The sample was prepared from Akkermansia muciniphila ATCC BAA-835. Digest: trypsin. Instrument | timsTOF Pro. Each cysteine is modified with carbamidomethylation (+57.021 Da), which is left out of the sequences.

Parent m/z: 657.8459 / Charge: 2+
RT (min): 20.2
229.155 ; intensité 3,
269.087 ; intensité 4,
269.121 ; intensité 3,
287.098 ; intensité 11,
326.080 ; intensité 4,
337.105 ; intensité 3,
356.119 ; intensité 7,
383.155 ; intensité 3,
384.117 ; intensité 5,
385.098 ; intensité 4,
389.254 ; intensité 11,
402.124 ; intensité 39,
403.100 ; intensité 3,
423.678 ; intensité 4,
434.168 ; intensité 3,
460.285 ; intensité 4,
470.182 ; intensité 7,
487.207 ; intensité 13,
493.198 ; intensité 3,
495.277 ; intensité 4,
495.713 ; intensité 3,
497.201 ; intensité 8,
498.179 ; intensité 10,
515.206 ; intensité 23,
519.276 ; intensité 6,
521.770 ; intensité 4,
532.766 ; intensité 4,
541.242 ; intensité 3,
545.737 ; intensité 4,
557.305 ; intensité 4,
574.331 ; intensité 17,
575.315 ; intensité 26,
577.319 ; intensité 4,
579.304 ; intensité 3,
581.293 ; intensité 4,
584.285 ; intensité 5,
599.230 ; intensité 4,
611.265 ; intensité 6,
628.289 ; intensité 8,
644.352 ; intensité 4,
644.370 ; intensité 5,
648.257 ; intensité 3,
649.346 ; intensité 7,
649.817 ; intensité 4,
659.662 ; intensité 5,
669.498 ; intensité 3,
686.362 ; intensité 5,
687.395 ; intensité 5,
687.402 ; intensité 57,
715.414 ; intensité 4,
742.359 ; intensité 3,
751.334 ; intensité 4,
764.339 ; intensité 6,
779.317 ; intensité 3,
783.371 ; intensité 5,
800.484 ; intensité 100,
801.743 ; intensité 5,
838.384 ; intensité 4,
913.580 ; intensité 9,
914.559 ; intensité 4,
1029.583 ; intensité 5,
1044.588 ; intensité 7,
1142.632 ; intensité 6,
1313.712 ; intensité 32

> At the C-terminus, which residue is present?
Arginine, i.e. R.

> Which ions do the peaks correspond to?
389.254: y(3)
460.285: y(4)
574.331: y(5)
687.402: y(6)
800.484: y(7)
913.580: y(8)
1142.632: y(10)
287.098: b(3)
402.124: b(4)
515.206: b(5)
628.289: b(6)
557.305: y(5)-NH3
269.087: b(3)-H2O
384.117: b(4)-H2O
385.098: b(4)-NH3
497.201: b(5)-H2O
498.179: b(5)-NH3
611.265: b(6)-NH3
838.384: b(8)-NH3
649.346: precursor-NH3²⁺

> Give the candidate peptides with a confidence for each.
1) DGNDILLNATLR 90%